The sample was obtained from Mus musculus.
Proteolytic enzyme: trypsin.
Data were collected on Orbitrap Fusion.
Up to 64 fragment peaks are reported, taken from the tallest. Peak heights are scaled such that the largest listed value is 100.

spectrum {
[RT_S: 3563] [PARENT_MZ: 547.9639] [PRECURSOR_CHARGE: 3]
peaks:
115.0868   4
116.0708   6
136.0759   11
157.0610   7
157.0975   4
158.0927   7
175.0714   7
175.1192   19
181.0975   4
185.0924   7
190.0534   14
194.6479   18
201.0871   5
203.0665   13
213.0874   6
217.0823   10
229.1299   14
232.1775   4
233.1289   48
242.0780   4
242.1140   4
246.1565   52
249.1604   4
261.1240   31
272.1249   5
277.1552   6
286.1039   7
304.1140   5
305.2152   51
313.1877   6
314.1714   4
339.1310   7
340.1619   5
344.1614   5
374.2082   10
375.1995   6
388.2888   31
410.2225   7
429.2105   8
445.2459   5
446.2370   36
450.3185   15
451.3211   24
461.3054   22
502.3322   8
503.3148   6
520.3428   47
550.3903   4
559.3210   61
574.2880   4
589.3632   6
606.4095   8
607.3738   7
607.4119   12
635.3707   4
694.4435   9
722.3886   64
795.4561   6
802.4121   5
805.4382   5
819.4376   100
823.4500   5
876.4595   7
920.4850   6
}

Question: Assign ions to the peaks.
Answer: 175.12 is y1 | 246.16 is y2 | 375.20 is y3 | 446.24 is y4 | 559.32 is y5 | 819.44 is y7 | 410.22 is y7++ | 520.34 is b2 | 607.37 is b3 | 823.45 is b5 | 158.09 is y1-NH3 | 229.13 is y2-NH3 | 429.21 is y4-NH3 | 802.41 is y7-NH3 | 502.33 is b2-H2O | 503.31 is b2-NH3 | 589.36 is b3-H2O | 805.44 is b5-H2O | 795.46 is a5 | 175.07 is internal SD-CO | 201.09 is internal AE | 203.07 is internal SD | 217.08 is internal DT | 233.13 is internal PY-CO | 249.16 is internal YL-CO | 261.12 is internal PY | 272.12 is internal AEA | 277.16 is internal YL | 286.10 is internal SDT-H2O | 304.11 is internal SDT | 314.17 is internal LAE | 374.21 is internal PYL | 445.25 is internal PYLA | 574.29 is internal PYLAE | 635.37 is internal K(+304.21)SD | 136.08 is imm. Y | 305.22 is whole tag

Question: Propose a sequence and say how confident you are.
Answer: SK(+304.21)SDTPYLAEAR (very high)